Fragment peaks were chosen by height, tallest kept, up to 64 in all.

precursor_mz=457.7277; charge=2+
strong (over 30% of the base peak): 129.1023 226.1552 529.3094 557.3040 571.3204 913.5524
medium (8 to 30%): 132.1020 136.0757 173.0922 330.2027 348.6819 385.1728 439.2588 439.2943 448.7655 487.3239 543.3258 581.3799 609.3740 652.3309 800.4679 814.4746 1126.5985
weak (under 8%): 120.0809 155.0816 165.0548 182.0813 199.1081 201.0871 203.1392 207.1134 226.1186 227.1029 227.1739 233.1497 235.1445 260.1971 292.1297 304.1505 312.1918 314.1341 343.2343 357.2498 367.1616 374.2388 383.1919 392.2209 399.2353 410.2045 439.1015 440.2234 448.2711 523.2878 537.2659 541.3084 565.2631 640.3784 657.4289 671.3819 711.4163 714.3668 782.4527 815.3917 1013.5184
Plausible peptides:
#1 AEPESAPTL (fairly high, 90%)
Modifications: none; Monoisotopic mass: 913.4393 Da; Explained intensity: 7%; Cleavages seen: 4 of 8
Explained peaks:
132.1020 → y1+
233.1497 → y2+
330.2027 → y3+
714.3668 → y7+
201.0871 → b2+
312.1918 → y3-H2O+
173.0922 → a2+

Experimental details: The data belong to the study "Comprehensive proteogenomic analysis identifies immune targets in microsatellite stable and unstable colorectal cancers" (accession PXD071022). The sample was taken from Homo sapiens. The sample: material: primary tumor tissue (large intestine); clinical group: colorectal adenocarcinoma; extract: HLA class I peptides (W6/32 immunoprecipitation). Protease digestion: not performed. The mass spectrometer was Orbitrap Ascend.